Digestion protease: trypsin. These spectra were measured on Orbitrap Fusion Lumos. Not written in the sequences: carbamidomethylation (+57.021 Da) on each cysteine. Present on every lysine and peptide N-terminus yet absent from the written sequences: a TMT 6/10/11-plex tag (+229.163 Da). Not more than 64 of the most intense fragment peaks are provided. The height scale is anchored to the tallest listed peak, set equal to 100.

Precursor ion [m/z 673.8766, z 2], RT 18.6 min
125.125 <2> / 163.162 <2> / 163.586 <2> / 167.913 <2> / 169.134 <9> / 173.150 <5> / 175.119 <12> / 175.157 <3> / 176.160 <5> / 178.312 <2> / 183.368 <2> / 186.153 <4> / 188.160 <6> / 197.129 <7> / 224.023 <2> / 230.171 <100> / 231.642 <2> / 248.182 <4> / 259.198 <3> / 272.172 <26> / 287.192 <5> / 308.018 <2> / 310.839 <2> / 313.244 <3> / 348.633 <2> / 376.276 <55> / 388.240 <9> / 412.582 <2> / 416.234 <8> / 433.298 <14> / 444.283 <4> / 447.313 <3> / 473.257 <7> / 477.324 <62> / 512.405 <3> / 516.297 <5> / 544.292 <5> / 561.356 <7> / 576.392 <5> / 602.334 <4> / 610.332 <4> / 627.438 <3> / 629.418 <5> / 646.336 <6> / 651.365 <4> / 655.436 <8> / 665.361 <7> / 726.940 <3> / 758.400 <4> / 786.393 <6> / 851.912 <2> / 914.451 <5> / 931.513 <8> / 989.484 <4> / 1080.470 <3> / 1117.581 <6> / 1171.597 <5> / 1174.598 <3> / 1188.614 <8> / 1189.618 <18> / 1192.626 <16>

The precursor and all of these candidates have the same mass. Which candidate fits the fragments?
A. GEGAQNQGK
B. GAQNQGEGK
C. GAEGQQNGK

Answer: A

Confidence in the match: 99%
Annotation: tag ion at 230.171, a1 at 259.198, b1 at 287.192, y1 at 376.276, a2 at 388.240, b2 at 416.234, y2 at 433.298, b3 at 473.257, a4 at 516.297, b4 at 544.292, y3 at 561.356, precursor-NH3++ at 665.361, a6 at 758.400, b6 at 786.393, b7 at 914.451, y7 at 931.513